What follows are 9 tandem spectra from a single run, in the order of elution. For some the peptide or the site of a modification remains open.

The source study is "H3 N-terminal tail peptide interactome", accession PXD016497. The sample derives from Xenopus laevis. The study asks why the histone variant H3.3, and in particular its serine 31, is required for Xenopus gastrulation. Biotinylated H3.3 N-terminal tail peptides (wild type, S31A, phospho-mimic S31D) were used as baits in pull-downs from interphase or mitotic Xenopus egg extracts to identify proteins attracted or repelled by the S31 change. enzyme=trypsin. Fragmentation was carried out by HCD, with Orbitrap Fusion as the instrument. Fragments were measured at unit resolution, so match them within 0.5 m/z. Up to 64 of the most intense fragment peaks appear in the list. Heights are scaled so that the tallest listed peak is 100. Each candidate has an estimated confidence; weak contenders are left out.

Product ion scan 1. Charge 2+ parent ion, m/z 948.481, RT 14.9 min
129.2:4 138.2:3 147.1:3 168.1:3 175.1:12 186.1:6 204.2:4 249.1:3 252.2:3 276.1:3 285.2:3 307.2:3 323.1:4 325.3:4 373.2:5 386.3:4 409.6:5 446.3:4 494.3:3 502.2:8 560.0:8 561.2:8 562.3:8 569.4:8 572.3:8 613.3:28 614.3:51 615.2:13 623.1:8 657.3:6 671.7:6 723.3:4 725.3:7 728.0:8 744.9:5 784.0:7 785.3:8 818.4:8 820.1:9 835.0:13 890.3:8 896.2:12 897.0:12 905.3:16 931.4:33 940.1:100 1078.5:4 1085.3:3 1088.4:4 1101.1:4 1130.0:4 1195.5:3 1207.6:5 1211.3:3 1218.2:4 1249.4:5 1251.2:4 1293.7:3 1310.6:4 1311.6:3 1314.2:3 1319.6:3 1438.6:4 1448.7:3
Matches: unassigned

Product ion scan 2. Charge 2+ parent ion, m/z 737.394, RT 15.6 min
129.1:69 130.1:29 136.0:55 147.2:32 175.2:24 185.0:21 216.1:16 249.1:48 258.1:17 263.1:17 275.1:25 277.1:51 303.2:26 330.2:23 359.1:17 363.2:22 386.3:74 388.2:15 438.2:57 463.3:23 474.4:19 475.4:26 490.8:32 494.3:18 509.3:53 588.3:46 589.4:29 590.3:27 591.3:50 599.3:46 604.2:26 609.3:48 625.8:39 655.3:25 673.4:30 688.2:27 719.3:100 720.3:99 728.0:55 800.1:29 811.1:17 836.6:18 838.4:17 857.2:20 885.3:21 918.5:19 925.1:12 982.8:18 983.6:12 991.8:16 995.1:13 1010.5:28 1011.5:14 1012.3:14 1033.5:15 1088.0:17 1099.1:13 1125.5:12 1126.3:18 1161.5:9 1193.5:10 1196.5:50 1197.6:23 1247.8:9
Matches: unassigned

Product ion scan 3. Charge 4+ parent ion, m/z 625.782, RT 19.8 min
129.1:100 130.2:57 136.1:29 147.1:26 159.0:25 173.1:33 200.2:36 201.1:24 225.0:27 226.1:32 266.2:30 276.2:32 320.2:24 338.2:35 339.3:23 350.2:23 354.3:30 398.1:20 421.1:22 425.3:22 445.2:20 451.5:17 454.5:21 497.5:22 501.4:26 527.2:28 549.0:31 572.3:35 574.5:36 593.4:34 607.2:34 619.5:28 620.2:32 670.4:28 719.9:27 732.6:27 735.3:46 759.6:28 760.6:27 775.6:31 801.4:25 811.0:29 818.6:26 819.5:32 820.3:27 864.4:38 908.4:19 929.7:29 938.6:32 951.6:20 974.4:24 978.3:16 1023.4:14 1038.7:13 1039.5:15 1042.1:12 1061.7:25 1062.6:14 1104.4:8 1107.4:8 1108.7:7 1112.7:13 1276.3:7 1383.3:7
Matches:
* ISHPNWESSLNKENAEYGHSNS - almost certain, 98%
Molecular formula: C106H154N32O39; Order not shown by the fragments: I1-H3, P4-W6, E7-S8, S9-K12, N14-Y17, G18-S22
Labelled peaks: 136.1 = imm. Y; 159.0 = imm. W; 173.1 = a2; 320.2 = b3-H2O; 338.2 = b3; 501.4 = y5; 735.3 = b6; 775.6 = y14++; 864.4 = y8 or b7; 951.6 = b8; 978.3 = y9; 1107.4 = y10

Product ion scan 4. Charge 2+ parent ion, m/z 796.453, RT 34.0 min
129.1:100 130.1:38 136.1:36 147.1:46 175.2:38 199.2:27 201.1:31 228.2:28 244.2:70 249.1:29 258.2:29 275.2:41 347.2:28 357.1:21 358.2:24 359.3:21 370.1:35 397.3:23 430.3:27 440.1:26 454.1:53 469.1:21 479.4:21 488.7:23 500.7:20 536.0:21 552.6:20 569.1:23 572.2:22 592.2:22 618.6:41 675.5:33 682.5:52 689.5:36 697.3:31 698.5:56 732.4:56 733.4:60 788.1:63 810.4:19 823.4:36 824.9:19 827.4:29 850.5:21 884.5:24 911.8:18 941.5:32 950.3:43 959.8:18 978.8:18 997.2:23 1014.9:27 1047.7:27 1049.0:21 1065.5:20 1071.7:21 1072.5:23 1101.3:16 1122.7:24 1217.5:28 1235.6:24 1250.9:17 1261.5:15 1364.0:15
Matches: no peptide assigned

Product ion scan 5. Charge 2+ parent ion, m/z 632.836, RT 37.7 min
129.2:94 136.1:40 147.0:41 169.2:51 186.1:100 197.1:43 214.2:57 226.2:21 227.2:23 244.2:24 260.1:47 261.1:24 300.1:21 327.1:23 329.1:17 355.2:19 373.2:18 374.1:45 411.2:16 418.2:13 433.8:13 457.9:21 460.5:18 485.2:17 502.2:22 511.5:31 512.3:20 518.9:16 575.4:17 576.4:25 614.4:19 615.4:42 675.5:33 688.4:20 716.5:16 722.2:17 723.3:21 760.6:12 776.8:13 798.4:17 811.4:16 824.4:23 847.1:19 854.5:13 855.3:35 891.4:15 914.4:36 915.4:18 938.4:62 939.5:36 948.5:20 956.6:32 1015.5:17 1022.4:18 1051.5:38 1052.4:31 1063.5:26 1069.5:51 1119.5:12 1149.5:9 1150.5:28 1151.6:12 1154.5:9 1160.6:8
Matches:
* NVINTFTQTAR - highly likely, 90%
Molecular formula: C54H89N17O18; Order not shown by the fragments: T7-R11
Labelled peaks: 186.1 = a2; 197.1 = b2-NH3; 214.2 = b2; 327.1 = b3; 329.1 = y3-H2O; 576.4 = y5; 723.3 = y6; 824.4 = y7; 938.4 = y8; 939.5 = y8 M+1; 1051.5 = y9; 1052.4 = y9 M+1; 1150.5 = y10; 1151.6 = y10 M+1

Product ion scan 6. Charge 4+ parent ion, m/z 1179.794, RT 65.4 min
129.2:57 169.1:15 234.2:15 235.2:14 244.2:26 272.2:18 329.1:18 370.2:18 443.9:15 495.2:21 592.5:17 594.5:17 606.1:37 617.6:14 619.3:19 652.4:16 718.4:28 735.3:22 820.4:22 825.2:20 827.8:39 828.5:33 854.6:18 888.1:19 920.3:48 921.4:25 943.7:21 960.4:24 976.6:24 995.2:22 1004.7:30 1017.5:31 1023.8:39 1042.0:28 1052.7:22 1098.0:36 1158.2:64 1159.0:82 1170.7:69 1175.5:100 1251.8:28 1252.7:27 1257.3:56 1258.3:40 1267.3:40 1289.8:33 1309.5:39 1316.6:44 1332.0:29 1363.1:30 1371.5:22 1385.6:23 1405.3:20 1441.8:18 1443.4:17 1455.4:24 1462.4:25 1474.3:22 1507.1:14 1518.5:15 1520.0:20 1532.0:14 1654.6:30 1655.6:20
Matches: no confident match

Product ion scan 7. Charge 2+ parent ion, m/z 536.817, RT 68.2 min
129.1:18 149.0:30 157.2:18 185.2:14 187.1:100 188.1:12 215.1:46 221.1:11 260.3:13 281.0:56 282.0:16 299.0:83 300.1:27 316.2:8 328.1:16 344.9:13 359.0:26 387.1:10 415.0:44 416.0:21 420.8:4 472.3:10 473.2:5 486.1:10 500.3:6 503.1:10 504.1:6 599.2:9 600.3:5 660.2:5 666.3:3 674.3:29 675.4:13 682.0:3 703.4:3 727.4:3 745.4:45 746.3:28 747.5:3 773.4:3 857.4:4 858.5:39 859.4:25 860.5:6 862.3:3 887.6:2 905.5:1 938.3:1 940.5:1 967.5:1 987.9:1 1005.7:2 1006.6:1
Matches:
* DVLASDLVLK - highly likely, 95%
Molecular formula: C48H85N11O16; Order not shown by the fragments: D1-V2, L7-V8, L9-K10
Labelled peaks: 129.1 = y1-H2O; 187.1 = a2; 215.1 = b2; 260.3 = y2; 328.1 = b3; 420.8 = y8-H2O++; 472.3 = y4; 486.1 = b5; 674.3 = y6; 675.4 = y6 M+1; 727.4 = y7-H2O; 745.4 = y7; 746.3 = y7 M+1; 858.5 = y8; 859.4 = y8 M+1; 940.5 = y9-NH3

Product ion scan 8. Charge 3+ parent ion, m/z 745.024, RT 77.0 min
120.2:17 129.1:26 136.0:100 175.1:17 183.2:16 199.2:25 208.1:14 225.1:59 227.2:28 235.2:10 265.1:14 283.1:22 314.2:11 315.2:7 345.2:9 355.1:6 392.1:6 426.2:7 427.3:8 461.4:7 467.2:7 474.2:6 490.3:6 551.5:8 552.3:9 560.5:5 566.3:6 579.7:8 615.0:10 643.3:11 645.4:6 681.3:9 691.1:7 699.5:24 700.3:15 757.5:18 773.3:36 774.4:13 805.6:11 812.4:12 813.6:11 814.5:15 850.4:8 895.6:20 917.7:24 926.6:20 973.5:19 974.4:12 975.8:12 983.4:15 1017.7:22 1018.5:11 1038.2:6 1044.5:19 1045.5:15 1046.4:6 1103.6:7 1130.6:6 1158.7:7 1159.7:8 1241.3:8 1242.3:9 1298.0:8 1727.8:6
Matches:
* SHPETFIQYFGDRVSSVYT - almost certain, 99%
Molecular formula: C102H145N25O32; Order not shown by the fragments: S1-H2, P3-F6, Q8-Y9, G11-V17, Y18-T19
Labelled peaks: 136.0 = imm. Y; 225.1 = b2; 265.1 = y2-H2O; 283.1 = y2; 552.3 = b5 or b9++; 681.3 = b6-H2O; 699.5 = b6; 700.3 = b6 M+1; 812.4 = b7; 917.7 = b16-H2O++; 926.6 = y8 or b16++; 975.8 = b17++; 983.4 = y9; 1103.6 = b9; 1130.6 = y10

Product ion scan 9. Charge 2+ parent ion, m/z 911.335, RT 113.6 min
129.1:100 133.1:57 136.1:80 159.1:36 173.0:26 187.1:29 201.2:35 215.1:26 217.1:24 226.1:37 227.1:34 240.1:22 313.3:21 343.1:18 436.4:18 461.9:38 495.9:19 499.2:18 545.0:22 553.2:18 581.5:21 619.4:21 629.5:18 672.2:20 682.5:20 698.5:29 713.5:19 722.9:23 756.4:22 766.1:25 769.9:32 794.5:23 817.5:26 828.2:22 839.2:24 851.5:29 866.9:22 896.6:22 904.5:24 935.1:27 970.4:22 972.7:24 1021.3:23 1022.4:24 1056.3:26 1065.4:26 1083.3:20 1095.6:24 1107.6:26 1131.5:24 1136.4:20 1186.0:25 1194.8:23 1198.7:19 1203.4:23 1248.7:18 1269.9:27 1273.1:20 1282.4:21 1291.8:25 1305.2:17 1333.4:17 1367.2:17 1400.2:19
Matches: no reliable match